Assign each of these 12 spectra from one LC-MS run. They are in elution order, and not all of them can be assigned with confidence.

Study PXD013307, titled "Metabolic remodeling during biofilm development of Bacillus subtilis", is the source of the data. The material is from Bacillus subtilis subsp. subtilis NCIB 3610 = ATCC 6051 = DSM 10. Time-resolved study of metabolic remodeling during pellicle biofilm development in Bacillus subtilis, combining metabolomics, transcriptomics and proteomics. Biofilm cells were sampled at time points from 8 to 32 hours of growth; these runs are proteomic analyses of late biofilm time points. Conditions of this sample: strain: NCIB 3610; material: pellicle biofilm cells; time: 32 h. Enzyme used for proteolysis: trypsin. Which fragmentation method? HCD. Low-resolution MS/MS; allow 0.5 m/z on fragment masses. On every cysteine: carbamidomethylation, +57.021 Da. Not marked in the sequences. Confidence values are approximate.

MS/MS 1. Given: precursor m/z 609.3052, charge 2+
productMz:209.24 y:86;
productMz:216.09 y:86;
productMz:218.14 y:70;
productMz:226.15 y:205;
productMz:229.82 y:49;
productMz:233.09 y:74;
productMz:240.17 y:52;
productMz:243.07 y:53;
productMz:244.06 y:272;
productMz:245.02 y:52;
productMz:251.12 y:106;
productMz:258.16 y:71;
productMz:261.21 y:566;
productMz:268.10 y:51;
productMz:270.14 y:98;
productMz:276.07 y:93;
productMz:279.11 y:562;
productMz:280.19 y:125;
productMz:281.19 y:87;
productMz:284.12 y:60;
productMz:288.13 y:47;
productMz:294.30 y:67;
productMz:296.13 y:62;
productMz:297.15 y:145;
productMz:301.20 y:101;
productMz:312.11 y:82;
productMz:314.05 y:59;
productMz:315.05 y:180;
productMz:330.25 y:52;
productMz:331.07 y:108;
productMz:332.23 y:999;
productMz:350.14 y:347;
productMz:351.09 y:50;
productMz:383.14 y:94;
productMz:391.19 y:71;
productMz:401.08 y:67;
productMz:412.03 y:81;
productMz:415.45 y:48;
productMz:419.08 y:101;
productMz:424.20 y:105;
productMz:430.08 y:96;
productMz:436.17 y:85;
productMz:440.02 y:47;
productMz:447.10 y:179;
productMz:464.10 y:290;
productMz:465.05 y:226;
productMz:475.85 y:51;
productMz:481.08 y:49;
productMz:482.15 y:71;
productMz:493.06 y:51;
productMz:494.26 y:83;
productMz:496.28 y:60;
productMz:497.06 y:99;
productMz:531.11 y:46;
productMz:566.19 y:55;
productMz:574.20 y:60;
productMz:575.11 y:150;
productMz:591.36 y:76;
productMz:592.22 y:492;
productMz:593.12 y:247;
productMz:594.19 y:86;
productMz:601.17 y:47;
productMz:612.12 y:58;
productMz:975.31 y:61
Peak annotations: 276.07 is y2, 244.06 is b2, 601.17 is b5, 258.16 is y2-H2O, 226.15 is b2-H2O, 216.09 is a2
Sequence: NELEDVKNEK (confidence 0.90)

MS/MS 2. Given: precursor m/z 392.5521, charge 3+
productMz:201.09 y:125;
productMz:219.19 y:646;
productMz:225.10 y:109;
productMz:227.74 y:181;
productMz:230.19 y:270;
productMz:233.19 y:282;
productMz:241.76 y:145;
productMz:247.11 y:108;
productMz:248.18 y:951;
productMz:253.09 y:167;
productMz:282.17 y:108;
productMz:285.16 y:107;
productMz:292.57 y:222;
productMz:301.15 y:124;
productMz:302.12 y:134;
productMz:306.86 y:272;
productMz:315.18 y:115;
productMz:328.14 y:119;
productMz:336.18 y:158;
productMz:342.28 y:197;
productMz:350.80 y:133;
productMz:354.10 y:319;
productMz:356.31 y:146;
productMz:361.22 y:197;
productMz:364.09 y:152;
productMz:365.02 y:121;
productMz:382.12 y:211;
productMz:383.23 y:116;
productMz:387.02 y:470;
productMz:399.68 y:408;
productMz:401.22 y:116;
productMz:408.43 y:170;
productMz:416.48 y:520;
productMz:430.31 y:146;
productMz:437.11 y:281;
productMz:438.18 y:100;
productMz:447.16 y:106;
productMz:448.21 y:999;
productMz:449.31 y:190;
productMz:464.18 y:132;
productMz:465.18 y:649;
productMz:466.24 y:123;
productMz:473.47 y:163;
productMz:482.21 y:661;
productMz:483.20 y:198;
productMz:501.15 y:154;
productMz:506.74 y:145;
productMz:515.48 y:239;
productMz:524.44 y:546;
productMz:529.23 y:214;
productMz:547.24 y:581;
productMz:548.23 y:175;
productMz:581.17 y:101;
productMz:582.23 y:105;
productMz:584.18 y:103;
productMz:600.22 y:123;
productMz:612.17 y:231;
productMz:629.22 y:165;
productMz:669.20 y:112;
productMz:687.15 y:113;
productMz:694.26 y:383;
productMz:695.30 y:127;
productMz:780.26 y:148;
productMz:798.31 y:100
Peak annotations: 248.18 is y2, 361.22 is y3, 448.21 is y4, 547.24 is y5, 694.26 is y6, 416.48 is y7++, 524.44 is y9++, 482.21 is b4, 241.76 is b4++, 629.22 is b5, 315.18 is b5++, 408.43 is b7++, 328.14 is b3-NH3, 464.18 is b4-H2O, 230.19 is b2 or y2-H2O, 465.18 is b8++ or b4-NH3, 515.48 is b9++ or y9-H2O++, 449.31 is y4 isotope, 483.20 is b4 isotope, 548.23 is y5 isotope, 695.30 is y6 isotope
Sequence: KTDHFVSLTK (confidence 0.99)

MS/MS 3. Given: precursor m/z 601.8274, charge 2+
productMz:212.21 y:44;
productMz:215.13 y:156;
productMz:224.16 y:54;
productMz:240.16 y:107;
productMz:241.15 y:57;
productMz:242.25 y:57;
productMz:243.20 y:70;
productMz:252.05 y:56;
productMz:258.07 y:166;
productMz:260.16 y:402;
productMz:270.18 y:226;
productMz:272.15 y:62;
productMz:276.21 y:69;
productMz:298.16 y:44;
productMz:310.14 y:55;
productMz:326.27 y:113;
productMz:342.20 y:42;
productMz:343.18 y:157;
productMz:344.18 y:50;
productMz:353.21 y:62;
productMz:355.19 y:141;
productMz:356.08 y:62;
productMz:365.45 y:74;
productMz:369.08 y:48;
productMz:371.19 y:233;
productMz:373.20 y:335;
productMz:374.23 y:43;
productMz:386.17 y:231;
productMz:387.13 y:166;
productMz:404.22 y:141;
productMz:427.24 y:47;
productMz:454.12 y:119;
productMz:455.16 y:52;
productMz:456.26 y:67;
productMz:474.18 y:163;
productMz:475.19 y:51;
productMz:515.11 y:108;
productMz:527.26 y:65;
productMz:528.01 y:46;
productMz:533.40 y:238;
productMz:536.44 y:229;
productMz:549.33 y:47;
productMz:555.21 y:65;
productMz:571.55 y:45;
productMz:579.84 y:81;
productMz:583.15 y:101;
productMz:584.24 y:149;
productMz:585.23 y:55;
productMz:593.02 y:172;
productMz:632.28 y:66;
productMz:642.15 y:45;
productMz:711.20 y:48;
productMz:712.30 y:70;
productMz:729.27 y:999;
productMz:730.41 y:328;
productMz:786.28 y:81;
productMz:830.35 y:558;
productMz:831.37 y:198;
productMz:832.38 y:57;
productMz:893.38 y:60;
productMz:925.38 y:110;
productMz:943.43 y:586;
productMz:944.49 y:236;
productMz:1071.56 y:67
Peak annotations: 276.21 is y2, 404.22 is y3, 533.40 is y4, 632.28 is y5, 729.27 is y6, 830.35 is y7, 943.43 is y8, 1071.56 is y9, 536.44 is y9++, 260.16 is b2, 373.20 is b3, 474.18 is b4, 258.07 is y2-H2O, 386.17 is y3-H2O, 515.11 is y4-H2O, 711.20 is y6-H2O, 712.30 is y6-NH3, 925.38 is y8-H2O, 243.20 is b2-NH3, 355.19 is b3-H2O, 456.26 is b4-H2O, 593.02 is precursor-H2O++, 374.23 is b3 isotope, 475.19 is b4 isotope, 730.41 is y6 isotope, 831.37 is y7 isotope, 944.49 is y8 isotope
Sequence: MKLTPVEQEK (confidence 0.99)

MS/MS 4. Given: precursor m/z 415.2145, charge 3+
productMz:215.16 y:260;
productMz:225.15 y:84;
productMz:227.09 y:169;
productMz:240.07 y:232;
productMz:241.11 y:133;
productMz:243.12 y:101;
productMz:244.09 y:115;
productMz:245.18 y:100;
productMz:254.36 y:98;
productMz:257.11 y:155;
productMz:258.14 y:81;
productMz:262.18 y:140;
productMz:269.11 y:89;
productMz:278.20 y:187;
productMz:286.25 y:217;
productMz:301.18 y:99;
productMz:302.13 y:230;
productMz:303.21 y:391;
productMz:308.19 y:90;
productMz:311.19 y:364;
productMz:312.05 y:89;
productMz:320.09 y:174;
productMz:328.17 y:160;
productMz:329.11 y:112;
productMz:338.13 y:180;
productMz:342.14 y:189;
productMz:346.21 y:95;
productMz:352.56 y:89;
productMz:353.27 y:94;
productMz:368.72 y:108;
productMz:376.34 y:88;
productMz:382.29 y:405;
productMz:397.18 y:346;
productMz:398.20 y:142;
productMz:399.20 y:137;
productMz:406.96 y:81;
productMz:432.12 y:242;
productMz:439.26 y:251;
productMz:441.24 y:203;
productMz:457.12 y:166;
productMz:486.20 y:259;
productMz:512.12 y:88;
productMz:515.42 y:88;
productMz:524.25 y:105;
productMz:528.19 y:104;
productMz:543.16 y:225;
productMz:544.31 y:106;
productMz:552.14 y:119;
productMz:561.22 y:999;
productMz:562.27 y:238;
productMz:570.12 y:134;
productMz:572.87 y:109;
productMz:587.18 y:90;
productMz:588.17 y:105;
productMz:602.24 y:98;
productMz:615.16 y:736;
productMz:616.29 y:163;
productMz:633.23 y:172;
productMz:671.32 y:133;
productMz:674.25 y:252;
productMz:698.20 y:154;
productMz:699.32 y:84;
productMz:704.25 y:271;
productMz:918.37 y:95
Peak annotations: 303.21 is y2, 432.12 is y3, 561.22 is y4, 674.25 is y5, 457.12 is b4, 342.14 is b6++, 543.16 is y4-H2O, 544.31 is y4-H2O isotope, 562.27 is y4 isotope
Sequence: EAQQLIEEQR (confidence 0.98)

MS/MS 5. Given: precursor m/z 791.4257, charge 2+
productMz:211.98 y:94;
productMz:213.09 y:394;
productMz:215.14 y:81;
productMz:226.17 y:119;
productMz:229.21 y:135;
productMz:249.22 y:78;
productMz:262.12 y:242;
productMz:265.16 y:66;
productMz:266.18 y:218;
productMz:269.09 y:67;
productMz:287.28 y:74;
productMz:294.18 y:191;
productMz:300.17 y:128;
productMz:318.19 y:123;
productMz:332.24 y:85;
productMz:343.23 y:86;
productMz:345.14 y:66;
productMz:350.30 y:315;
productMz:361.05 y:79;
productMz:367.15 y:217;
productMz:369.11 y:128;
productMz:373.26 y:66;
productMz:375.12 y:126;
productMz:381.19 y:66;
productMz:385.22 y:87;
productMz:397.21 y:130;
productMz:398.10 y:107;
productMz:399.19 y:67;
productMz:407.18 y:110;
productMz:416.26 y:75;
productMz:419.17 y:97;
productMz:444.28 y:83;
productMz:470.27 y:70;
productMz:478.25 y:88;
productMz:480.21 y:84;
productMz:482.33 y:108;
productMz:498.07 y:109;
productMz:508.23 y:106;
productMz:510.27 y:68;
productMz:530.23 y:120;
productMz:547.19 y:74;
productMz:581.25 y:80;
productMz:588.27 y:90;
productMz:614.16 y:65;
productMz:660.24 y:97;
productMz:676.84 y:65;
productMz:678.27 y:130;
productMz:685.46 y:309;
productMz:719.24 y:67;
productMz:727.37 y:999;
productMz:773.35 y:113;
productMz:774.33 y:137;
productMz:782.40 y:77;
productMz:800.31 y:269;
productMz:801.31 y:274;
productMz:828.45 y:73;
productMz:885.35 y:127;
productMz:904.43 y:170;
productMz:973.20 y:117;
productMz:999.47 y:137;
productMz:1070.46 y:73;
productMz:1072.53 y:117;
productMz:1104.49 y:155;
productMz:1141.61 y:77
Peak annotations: 262.12 is y2, 375.12 is y3, 588.27 is y5, 719.24 is y6, 904.43 is y8, 1104.49 is y10, 685.46 is y12++, 213.09 is b2, 350.30 is b3, 478.25 is b4, 678.27 is b6, 332.24 is b3-H2O, 660.24 is b6-H2O, 782.40 is precursor-H2O++
Sequence: LVHQTVGQMNVIDK (confidence 0.99)

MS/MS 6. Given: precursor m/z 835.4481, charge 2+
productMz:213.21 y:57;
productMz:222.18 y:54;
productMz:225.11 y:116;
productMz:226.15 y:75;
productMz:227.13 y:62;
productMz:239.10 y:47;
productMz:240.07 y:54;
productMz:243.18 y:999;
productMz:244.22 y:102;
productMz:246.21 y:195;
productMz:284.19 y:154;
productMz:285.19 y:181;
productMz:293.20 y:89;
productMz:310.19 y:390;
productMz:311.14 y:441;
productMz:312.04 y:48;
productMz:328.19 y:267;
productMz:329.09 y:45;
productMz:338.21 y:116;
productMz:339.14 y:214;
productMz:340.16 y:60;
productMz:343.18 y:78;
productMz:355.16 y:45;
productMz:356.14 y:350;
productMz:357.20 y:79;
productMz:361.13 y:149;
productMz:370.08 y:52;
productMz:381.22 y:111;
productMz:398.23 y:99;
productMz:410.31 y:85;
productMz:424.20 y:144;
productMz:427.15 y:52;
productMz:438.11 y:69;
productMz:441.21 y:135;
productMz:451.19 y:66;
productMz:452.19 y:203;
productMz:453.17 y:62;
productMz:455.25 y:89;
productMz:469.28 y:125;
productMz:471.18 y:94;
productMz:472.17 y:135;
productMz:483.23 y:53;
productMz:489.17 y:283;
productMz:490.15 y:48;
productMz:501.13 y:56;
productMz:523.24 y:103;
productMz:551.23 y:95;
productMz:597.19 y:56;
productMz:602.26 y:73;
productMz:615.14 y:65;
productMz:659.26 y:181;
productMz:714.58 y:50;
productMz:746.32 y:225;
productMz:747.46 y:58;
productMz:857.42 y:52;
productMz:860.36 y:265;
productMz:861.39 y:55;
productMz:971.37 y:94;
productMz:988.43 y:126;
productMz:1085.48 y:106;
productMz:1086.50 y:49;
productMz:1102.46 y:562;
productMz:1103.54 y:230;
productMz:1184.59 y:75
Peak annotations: 246.21 is y2, 361.13 is y3, 489.17 is y4, 602.26 is y5, 659.26 is y6, 746.32 is y7, 860.36 is y8, 988.43 is y9, 1102.46 is y10, 243.18 is b3, 356.14 is b4, 469.28 is b5, 343.18 is y3-H2O, 471.18 is y4-H2O, 472.17 is y4-NH3, 971.37 is y9-NH3, 1085.48 is y10-NH3, 1184.59 is y11-NH3, 225.11 is b3-H2O, 338.21 is b4-H2O, 339.14 is b4-NH3, 451.19 is b5-H2O, 452.19 is b5-NH3, 551.23 is b6-NH3, 328.19 is a4, 441.21 is a5, 357.20 is b4 isotope, 453.17 is b5-NH3 isotope, 490.15 is y4 isotope, 747.46 is y7 isotope, 861.39 is y8 isotope, 1086.50 is y10-NH3 isotope, 1103.54 is y10 isotope
Sequence: ANGILVNQNSGIQDVK (confidence 0.98)

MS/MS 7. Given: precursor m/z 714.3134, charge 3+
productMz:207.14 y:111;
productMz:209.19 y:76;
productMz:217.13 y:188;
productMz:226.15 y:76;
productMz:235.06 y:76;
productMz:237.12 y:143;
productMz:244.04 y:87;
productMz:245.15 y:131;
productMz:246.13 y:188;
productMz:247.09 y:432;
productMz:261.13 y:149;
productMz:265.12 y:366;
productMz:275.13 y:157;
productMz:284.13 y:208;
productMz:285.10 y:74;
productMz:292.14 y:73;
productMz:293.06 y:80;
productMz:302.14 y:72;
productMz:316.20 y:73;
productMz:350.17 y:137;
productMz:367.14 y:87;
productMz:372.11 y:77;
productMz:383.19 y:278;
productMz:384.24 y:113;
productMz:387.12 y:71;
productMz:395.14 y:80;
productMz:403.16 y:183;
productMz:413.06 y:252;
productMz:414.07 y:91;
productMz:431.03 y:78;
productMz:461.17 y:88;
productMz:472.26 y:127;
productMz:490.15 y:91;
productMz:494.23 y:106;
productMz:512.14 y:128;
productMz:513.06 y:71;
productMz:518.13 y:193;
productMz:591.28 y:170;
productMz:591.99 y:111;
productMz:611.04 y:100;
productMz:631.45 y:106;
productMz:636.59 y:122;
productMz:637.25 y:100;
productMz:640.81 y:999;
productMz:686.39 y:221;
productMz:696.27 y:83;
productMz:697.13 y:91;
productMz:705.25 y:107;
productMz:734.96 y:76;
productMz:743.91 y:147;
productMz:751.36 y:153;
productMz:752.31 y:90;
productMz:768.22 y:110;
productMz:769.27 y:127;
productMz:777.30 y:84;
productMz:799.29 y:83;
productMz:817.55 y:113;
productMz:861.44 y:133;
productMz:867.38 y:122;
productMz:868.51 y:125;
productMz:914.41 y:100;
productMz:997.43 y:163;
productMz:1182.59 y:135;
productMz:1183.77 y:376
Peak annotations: 261.13 is y2, 591.28 is y5, 777.30 is y6, 914.41 is y7, 686.39 is y12++, 743.91 is y13++, 293.06 is b2, 244.04 is y2-NH3, 372.11 is y3-NH3, 472.26 is y4-H2O, 734.96 is y13-H2O++, 275.13 is b2-H2O, 403.16 is b3-H2O, 265.12 is a2, 490.15 is y4 or b4-H2O, 637.25 is b5-H2O or y11++, 817.55 is y14++ or b14-H2O++
Sequence: EYQSFDVGDADHWTTQNK (confidence 0.99)

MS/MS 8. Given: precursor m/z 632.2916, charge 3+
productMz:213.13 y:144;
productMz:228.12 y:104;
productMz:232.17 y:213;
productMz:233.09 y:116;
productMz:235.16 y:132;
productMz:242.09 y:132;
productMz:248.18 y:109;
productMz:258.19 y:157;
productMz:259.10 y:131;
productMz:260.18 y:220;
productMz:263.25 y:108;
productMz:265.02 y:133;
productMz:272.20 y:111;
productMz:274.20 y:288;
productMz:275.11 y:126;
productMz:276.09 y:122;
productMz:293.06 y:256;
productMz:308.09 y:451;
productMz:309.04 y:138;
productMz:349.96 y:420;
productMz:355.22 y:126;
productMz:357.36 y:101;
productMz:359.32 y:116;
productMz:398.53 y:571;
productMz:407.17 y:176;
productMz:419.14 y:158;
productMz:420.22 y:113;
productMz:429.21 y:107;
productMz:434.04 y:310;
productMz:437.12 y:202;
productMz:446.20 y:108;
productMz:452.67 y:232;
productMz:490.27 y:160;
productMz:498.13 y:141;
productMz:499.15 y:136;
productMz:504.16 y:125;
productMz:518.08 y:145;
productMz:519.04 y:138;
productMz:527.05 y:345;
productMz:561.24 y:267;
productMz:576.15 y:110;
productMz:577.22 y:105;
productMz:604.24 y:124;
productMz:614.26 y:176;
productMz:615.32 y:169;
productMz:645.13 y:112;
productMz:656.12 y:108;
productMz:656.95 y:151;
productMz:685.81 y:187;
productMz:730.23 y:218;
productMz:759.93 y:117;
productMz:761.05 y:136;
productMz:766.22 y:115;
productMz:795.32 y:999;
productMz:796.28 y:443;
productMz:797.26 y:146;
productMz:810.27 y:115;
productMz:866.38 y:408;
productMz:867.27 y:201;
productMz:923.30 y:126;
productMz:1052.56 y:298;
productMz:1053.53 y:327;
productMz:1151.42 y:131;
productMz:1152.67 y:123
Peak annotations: 274.20 is y2, 490.27 is y4, 561.24 is y5, 349.96 is y6++, 795.32 is y7, 866.38 is y8, 434.04 is y8++, 1052.56 is y9, 527.05 is y9++, 308.09 is b3, 437.12 is b4, 419.14 is b4-H2O, 796.28 is y7 isotope, 867.27 is y8 isotope
Sequence: SGYEFCVWAPHASEVR (confidence 0.99)

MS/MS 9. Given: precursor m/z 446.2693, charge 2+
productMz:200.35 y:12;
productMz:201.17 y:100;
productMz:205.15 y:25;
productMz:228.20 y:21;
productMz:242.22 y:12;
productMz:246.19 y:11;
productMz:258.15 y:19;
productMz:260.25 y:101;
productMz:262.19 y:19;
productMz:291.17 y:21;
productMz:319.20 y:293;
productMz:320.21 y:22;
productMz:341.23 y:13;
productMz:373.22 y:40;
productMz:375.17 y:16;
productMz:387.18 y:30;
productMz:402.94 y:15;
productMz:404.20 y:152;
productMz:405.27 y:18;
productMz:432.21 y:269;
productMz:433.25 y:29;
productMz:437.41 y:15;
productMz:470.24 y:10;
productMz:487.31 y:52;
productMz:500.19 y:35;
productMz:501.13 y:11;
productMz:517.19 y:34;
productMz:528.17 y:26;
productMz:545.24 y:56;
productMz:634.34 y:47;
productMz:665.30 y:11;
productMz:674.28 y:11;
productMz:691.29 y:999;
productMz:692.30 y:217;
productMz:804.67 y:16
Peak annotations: 260.25 is y2, 373.22 is y3, 487.31 is y4, 634.34 is y5, 691.29 is y6, 201.17 is b2, 387.18 is b4-H2O, 692.30 is y6 isotope
Sequence: SIGFNIIK (confidence 0.99)

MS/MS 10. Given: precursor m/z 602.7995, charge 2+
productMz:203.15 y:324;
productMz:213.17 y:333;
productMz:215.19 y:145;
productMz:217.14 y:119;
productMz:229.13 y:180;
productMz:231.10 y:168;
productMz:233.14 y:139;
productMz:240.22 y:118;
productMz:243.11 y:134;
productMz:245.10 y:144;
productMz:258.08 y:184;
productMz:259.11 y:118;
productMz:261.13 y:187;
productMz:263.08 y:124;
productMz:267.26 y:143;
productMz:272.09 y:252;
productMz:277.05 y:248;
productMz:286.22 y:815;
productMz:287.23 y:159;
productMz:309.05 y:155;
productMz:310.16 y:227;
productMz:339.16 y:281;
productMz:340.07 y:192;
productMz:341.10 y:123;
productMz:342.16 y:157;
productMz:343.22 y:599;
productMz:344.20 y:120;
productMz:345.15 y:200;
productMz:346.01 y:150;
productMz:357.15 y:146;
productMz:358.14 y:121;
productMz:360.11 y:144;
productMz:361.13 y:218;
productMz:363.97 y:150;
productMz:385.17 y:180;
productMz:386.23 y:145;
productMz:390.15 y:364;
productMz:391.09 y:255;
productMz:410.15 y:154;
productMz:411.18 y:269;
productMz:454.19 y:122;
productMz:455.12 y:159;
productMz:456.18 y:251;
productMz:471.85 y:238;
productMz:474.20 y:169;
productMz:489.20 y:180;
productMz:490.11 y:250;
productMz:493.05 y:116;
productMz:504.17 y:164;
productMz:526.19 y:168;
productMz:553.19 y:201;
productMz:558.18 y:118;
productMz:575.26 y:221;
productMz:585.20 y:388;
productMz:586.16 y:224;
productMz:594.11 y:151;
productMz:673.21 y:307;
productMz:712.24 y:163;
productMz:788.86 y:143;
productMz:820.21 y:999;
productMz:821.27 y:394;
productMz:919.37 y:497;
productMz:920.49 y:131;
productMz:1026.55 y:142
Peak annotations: 310.16 is y2, 411.18 is y3, 526.19 is y4, 673.21 is y5, 820.21 is y6, 919.37 is y7, 286.22 is b3, 385.17 is b4, 258.08 is a3, 357.15 is a4, 821.27 is y6 isotope, 920.49 is y7 isotope
Sequence: GDLVFFDTYK (confidence 0.99)

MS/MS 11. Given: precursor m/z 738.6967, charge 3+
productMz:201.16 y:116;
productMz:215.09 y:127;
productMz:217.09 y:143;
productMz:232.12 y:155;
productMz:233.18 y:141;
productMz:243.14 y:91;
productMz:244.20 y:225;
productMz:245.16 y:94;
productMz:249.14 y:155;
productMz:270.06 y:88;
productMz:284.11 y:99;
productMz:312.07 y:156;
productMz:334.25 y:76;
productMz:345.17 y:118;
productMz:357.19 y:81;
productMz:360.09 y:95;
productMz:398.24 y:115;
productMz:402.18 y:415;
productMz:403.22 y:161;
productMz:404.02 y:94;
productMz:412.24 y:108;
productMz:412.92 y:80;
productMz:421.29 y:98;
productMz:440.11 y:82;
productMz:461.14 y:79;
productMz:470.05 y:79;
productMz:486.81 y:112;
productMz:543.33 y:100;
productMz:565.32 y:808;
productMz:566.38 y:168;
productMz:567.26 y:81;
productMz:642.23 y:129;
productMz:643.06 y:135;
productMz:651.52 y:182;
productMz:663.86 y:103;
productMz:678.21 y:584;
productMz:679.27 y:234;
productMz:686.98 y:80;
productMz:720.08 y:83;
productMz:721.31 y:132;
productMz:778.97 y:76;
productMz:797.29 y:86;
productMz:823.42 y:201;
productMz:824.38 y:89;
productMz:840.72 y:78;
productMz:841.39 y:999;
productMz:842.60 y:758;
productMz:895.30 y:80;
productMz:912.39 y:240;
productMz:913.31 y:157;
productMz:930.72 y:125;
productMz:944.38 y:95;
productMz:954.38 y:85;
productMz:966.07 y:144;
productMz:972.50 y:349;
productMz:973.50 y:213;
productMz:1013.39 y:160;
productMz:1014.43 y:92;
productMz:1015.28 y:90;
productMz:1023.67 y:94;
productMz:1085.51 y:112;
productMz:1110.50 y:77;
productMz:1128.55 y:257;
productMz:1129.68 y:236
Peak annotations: 244.20 is y2, 823.42 is y7, 642.23 is b6, 972.50 is b9, 912.39 is b17++, 543.33 is y5-H2O, 402.18 is a4, 412.24 is b4-H2O or y7++, 824.38 is y7 isotope, 973.50 is b9 isotope
Sequence: IAMNVIGSWPNHAMMLGM[Oxidation]PK (confidence 0.35) or IAMNVIGSWPNHAM[Oxidation]MLGMPK (confidence 0.25) or IAMNVIGSWPNHAMM[Oxidation]LGMPK (confidence 0.25)

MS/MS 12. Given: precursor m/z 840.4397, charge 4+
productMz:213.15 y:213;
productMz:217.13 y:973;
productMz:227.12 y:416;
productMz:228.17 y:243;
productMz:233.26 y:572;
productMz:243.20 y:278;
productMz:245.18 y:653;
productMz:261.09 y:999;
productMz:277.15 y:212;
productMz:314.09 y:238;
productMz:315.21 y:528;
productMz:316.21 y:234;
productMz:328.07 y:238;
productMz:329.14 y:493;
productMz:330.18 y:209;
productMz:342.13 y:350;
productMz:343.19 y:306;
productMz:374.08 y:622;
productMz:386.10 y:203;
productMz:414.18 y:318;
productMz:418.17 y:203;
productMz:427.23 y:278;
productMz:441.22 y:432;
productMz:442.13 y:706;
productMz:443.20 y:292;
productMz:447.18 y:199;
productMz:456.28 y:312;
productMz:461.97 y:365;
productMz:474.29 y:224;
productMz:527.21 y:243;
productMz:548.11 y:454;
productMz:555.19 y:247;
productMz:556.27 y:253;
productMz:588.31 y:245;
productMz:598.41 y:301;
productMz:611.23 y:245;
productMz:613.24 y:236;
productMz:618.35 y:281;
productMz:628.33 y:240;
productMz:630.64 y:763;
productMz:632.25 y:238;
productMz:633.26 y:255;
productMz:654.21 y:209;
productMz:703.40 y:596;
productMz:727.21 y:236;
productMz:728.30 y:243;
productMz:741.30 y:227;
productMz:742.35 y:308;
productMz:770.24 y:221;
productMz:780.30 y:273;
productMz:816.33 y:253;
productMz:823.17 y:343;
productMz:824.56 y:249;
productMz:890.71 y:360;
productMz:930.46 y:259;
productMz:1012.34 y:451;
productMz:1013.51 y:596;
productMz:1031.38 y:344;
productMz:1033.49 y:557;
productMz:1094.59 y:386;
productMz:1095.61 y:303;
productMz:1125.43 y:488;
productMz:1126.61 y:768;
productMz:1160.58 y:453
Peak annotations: 315.21 is y3, 632.25 is y6, 1094.59 is y10, 598.41 is y11++, 227.12 is b2, 703.40 is b12++, 890.71 is b15++, 328.07 is a3, 1095.61 is y10 isotope
Sequence: IIEENHTKPEDVVQM[Oxidation]LLSATPDLHAVFPAK (confidence 0.90)